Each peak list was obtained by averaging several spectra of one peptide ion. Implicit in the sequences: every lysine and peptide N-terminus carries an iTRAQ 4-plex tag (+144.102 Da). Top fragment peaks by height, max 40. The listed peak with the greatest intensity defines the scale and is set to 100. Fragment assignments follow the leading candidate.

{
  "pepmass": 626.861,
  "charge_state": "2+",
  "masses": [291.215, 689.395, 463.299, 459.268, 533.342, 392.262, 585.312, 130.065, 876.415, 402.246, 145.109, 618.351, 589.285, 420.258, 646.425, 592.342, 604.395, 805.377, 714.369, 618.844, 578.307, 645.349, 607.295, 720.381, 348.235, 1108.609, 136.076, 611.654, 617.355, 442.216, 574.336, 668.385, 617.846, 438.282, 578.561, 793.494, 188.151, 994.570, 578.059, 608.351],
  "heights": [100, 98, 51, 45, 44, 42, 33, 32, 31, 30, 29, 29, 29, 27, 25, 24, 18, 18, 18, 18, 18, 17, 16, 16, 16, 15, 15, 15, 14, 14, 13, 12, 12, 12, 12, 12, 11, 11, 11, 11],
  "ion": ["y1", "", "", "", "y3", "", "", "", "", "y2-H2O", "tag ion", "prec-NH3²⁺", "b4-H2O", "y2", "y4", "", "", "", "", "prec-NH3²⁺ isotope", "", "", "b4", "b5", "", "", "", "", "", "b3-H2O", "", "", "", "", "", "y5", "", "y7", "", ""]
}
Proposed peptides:
1. NNSFILEK, 99%
Mods: only the fixed ones; Chemical formula: C51[13C]6H93N13[15N]2O16; Monoisotopic mass: 1251.7067 Da; Backbone bonds with an ion: 6 of 7

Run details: The material is from Plasmodium falciparum. Acquired with HCD fragmentation.